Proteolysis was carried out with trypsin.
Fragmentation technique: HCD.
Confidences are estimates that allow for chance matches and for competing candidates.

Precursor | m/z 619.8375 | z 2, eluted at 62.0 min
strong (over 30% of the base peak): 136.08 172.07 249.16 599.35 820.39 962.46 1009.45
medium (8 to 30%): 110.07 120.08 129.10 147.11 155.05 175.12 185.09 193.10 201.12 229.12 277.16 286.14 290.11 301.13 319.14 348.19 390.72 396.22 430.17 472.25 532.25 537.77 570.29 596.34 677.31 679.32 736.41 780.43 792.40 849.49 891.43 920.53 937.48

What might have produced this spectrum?
GNFALHPEVVR [very high]

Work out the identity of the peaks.
110.07 [imm(H)], 120.08 [imm(F)], 155.05 [b2-NH3], 172.07 [b2], 175.12 [y1], 301.13 [b3-H2O], 319.14 [b3], 599.35 [y5], 736.41 [y6], 849.49 [y7], 920.53 [y8]